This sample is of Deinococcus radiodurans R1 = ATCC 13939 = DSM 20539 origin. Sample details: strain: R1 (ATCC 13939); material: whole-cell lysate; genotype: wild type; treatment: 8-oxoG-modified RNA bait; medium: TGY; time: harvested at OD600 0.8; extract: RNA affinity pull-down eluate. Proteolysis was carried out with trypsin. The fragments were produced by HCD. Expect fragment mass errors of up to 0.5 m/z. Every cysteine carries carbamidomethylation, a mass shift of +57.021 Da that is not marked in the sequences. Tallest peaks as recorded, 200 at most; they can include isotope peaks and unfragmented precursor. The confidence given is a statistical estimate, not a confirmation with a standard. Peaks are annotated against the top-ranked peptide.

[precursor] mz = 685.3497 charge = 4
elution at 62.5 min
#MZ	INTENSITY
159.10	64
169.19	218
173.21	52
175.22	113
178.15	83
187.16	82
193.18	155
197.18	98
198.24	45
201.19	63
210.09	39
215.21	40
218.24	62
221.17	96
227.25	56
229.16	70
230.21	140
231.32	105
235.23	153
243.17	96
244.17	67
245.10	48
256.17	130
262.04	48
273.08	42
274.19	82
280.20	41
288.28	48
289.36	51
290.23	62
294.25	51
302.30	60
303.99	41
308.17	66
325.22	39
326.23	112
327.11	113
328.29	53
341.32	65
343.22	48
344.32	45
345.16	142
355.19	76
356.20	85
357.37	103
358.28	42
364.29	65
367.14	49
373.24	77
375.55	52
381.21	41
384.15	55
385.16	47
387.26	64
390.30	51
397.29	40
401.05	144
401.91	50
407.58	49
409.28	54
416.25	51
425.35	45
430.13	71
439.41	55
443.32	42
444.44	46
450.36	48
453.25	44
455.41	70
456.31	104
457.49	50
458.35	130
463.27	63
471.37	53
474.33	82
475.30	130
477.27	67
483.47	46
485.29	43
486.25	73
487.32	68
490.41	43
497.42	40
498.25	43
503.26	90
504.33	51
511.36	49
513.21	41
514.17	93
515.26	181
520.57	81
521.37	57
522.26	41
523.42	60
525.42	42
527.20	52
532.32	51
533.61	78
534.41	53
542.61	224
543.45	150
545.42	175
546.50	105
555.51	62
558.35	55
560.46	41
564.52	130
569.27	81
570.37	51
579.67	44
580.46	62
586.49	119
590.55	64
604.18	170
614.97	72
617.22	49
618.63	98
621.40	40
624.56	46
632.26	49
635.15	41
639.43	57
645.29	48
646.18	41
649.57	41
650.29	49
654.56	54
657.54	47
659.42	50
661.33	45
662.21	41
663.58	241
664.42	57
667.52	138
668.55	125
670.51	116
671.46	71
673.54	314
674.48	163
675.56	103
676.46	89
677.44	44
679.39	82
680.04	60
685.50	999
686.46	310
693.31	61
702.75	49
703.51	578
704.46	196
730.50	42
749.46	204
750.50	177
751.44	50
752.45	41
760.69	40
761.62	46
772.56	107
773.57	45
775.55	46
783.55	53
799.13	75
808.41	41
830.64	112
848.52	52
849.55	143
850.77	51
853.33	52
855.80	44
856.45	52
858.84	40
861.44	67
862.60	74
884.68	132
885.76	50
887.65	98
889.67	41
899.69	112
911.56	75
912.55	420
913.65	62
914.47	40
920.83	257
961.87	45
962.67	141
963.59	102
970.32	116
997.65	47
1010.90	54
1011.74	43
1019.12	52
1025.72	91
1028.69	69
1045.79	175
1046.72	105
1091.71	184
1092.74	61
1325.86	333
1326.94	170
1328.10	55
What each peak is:
175.22 → y1 +R
450.36 → y4 +STS
750.50 → y7 +GEN
849.55 → y8 +V
425.35 → y8 2+
962.67 → y9 +I
1091.71 → y10 +E
1325.86 → y12 +PH
663.58 → y12 2+
799.13 → y15 2+ +GTI
920.83 → y17 2+ +EN
970.32 → y18 2+ +V
390.30 → b3 +KNM(ox)
703.51 → b6 +ITV
899.69 → b8 +PV
1028.69 → b9 +E
515.26 → b9 2+
373.24 → b3-NH3
485.29 → b4-H2O
783.55 → b7-NH3
215.21 → a2
704.46 → b6 isotope
751.44 → y7 isotope
963.59 → y9 isotope
1092.74 → y10 isotope
1326.94 → y12 isotope
Match: KNM(ox)ITVPVENGTIPHEIVGENSTSR
Chance of being right: 99%
Formula: C115H192N34O41S
Mass error: -0.3 ppm
Share of listed intensity explained: 20%
From protein: Small ribosomal subunit protein uS5 (rpsE, Q9RSL1)
Location: 75-99
Taxon: Deinococcus radiodurans
Precursor neutral mass: 2737.370 Da
Order taken from the database: K1-M3, I4-V6, G11-I13, P14-H15, G19-N21, S22-S24